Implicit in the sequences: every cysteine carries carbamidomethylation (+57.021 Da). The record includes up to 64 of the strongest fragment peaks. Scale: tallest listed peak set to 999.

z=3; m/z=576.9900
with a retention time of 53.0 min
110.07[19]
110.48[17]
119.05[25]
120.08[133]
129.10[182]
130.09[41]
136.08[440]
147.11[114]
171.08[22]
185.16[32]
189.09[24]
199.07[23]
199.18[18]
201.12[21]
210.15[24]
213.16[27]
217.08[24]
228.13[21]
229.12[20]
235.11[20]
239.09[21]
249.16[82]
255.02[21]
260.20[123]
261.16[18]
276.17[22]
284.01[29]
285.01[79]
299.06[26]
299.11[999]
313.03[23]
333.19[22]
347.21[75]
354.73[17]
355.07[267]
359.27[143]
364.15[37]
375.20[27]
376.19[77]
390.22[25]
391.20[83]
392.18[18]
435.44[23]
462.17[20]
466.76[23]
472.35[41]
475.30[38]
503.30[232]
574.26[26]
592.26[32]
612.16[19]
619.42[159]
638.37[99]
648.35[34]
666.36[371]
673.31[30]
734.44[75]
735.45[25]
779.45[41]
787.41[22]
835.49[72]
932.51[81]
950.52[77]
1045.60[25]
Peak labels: y1 = 147.11 | y2 = 260.20 | y3 = 359.27 | y4 = 472.35 | y5 = 619.42 | y6 = 734.44 | y7 = 835.49 | y8 = 950.52 | b2 = 276.17 | b3 = 333.19 | b4 = 390.22 | b5 = 503.30 | b6 = 666.36 | b7 = 779.45 | y1-H2O = 129.10 | y1-NH3 = 130.09 | y8-H2O = 932.51 | y8-H2O 2+ = 466.76 | y9-H2O = 1045.60 | b6-H2O = 648.35 | a5 = 475.30 | a6 = 638.37 | int IV-CO = 185.16 | int DT-CO = 189.09 | int DT-H2O = 199.07 | int LD-CO = 201.12 | int IV = 213.16 | int DT = 217.08 | int GGI = 228.13 | int LD = 229.12 | int FI = 261.16 | int TDF = 364.15 | int DFI = 376.19 | int GGIY = 391.20 | int YLD = 392.18 | immonium F = 120.08 | immonium Y = 136.08
ID: KFGGIYLDTDFIVLK
How sure: high, 99%
Mods: none
Elemental formula: C84H129N17O22
Calculated monoisotopic mass: 1727.9498 Da
Precursor mass error: -0.9 ppm
Bond coverage: 13 of 14
Protein: Lactosylceramide 4-alpha-galactosyltransferase (A4GALT, Q9NPC4)
Protein's organism: Homo sapiens

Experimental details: Taxon: Homo sapiens. Precursor fragmentation: HCD.